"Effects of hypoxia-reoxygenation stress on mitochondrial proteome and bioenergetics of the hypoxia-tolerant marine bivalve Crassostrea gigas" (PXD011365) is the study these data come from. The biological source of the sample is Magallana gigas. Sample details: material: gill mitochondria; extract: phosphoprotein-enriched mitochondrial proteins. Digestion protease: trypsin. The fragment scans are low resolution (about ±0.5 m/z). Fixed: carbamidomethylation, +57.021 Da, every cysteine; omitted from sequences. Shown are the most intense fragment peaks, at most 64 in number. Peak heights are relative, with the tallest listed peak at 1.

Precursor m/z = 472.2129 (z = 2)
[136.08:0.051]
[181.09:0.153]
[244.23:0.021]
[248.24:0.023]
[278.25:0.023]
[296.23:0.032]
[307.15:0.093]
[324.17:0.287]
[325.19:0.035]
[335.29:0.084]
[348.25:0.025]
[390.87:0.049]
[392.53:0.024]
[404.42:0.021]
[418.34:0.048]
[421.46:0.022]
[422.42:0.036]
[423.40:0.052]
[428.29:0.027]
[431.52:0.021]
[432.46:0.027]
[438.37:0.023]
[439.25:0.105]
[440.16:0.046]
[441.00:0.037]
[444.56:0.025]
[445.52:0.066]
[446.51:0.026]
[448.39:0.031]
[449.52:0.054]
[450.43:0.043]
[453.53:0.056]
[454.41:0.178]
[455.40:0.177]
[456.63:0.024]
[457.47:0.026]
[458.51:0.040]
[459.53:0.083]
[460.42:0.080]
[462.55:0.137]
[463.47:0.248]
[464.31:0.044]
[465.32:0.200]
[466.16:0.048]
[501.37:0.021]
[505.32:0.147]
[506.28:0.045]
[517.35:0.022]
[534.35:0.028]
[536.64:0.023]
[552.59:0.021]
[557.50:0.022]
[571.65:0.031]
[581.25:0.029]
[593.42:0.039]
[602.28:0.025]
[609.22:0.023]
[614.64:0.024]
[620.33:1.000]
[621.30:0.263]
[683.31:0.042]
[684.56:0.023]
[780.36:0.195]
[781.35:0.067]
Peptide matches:
1. YCDGLSTK - firm
Mods: only the fixed ones | Molecular formula: C39H62N10O15S | Monoisotopic mass: 942.4117 Da | Bond coverage: 6 of 7 | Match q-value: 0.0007 | Measured neutral mass: 942.411 Da
Peak labels: y6 at 620.33; b2 at 324.17; y6+i at 621.30; precursor-18(2+) at 463.47; y7 at 780.36; y5 at 505.32; b3 at 439.25; b2-17 at 307.15; y3 at 335.29; y7+i at 781.35; y5+i at 506.28; a2 at 296.23; y4 at 448.39; b5 at 609.22; y2 at 248.24